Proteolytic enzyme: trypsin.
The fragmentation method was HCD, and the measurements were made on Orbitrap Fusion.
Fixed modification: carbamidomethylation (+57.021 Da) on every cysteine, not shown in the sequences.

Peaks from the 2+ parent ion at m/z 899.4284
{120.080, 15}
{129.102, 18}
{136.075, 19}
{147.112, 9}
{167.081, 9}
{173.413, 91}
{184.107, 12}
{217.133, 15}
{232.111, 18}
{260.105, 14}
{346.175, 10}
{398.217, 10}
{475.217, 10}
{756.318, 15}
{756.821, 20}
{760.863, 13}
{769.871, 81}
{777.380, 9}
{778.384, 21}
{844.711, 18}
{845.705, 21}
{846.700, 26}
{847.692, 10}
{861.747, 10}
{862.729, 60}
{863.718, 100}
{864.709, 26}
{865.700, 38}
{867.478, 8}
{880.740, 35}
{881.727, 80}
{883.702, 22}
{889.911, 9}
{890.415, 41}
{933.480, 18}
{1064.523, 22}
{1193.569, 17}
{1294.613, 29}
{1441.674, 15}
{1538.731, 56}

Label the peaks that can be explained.
147.112 [y1], 933.480 [y8], 1064.523 [y9], 1193.569 [y10], 1294.613 [y11], 1441.674 [y12], 1538.731 [y13], 769.871 [y13^2+], 260.105 [b2], 129.102 [y1-18], 760.863 [y13-18^2+], 232.111 [a2], 890.415 [p-18^2+], 346.175 [internal PFT], 475.217 [internal PFTE], 120.080 [immonium F]

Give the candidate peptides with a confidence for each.
QMPFTEMSEENITIK
Estimated probability: 99%